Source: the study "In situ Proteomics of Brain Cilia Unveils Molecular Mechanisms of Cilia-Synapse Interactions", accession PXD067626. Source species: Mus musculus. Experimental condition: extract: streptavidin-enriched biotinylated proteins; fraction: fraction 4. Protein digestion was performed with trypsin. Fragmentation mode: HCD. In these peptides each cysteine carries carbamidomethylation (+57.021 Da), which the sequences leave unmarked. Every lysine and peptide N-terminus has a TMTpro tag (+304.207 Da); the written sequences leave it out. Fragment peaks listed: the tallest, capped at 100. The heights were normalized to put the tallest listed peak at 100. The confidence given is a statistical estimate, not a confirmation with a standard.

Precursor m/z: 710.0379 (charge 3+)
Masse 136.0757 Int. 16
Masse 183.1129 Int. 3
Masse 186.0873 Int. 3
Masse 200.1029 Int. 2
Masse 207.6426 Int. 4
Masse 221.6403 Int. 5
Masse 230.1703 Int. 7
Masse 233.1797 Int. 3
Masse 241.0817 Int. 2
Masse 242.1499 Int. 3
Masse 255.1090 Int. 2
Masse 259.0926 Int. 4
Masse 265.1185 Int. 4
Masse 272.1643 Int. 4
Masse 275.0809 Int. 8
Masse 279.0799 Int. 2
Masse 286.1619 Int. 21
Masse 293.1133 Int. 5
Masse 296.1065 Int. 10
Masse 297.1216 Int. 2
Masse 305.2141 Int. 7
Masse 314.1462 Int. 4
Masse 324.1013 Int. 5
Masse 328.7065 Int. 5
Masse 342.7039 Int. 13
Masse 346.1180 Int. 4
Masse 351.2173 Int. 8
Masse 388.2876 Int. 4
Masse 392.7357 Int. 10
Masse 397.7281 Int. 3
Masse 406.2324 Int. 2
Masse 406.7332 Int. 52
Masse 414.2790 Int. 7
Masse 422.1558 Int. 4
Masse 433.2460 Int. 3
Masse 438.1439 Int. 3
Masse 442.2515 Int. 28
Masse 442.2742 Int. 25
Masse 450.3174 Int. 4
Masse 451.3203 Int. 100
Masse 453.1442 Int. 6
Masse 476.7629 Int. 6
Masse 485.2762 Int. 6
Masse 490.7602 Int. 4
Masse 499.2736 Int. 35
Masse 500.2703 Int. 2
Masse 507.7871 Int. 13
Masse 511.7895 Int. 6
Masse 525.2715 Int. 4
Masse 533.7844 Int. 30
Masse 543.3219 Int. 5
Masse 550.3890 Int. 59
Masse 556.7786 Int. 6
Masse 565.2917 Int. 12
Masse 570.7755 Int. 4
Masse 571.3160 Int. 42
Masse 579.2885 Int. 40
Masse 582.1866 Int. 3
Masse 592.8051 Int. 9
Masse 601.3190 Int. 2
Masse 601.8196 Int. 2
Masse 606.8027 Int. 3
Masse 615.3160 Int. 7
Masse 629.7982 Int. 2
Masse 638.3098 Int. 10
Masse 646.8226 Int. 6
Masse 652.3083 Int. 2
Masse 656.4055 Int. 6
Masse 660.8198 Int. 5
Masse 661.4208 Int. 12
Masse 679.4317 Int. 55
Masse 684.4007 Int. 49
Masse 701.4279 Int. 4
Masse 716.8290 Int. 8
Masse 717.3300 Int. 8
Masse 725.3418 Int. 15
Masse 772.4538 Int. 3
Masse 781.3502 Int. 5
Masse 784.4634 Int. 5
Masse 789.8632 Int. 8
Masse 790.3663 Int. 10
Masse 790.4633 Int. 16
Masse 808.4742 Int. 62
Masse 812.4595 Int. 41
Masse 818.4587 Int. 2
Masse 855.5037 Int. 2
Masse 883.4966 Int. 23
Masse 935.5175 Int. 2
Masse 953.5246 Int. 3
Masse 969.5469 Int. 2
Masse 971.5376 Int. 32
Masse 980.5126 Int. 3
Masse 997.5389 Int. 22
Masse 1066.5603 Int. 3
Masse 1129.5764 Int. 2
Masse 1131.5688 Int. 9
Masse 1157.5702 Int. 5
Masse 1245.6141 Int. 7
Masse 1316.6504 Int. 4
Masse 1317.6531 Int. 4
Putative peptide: HELQANCYEEVK (confidence 0.99)
PTMs: only the fixed ones
Monoisotopic mass: 2127.0916 Da
Error: +0.1 ppm
Share of listed intensity explained: 83%
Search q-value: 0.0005
Taxon: Mus musculus
Fragment matches:
| m/z | ion |
|---|---|
| 136.08 | Imm-Y |
| 186.09 | int. AN |
| 200.10 | int. QA |
| 221.64 | b1²⁺ |
| 241.08 | int. EE-H2O |
| 242.15 | int. LQ |
| 259.09 | int. EE |
| 265.12 | int. YE-CO |
| 275.08 | int. NC |
| 286.16 | b2²⁺ |
| 293.11 | int. YE |
| 296.11 | int. CY-CO |
| 305.21 | intact tag |
| 314.15 | int. QAN |
| 324.10 | int. CY |
| 342.70 | b3²⁺ |
| 346.12 | int. ANC |
| 397.73 | b4-H2O²⁺ |
| 406.73 | b4²⁺ |
| 414.28 | a1 |
| 422.16 | int. YEE |
| 433.25 | b5-H2O²⁺ |
| 438.14 | int. NCY |
| 442.25 | b5²⁺ |
| 442.27 | b1 |
| 451.32 | y1 |
| 453.14 | int. CYE |
| 490.76 | b6-NH3²⁺ |
| 499.27 | b6²⁺ |
| 543.32 | a2 |
| 550.39 | y2 |
| 570.78 | b7-NH3²⁺ |
| 571.32 | b2 |
| 579.29 | b7²⁺ |
| 582.19 | int. CYEE |
| 652.31 | b8-NH3²⁺ |
| 656.41 | a3 |
| 660.82 | b8²⁺ |
| 661.42 | y3-H2O |
| 679.43 | y3 |
| 684.40 | b3 |
| 716.83 | b9-NH3²⁺ |
| 717.33 | b9-NH3²⁺ iso1 |
| 725.34 | b9²⁺ |
| 781.35 | b10-NH3²⁺ |
| 784.46 | a4 |
| 789.86 | b10²⁺ |
| 790.37 | b10²⁺ iso1 |
| 790.46 | y4-H2O |
| 808.47 | y4 |
| 812.46 | b4 |
| 855.50 | a5 |
| 883.50 | b5 |
| 953.52 | y5-H2O |
| 969.55 | a6 |
| 971.54 | y5 |
| 980.51 | b6-NH3 |
| 997.54 | b6 |
| 1129.58 | a7 |
| 1131.57 | y6 |
| 1157.57 | b7 |
| 1245.61 | y7 |
| 1316.65 | y8 |
| 1317.65 | y8 iso1 |